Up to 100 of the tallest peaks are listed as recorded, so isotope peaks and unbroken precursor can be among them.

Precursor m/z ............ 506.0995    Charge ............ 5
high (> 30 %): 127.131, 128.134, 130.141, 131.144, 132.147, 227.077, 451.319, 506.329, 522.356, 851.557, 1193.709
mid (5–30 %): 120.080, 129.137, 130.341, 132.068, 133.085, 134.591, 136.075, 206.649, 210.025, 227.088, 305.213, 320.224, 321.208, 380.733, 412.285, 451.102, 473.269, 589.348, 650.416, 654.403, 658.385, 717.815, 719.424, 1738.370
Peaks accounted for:
y1: 451.319
y2: 522.356
y3: 650.416
b2: 851.557
b5: 1193.709
y9-H2O++: 658.385
tag ion: 305.213
reporter ion: 127.131
reporter ion: 128.134
reporter ion: 129.137
reporter ion: 130.141
reporter ion: 131.144
reporter ion: 132.147
First choice: (+304.21)-NK(+304.21)LNDLEEALQQAK(+304.21) 90%
Mass error: -0.9 ppm
Explained intensity: 66%
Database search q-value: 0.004
Organism: Homo sapiens

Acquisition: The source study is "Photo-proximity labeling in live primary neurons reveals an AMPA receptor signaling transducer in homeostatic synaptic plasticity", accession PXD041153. This one is from Rattus norvegicus. The sample: material: primary neurons. Digestion enzyme: trypsin. The instrument in this experiment was Orbitrap Exploris 480. Fragment m/z values are singly charged equivalents where a charge could be assigned, and as recorded otherwise.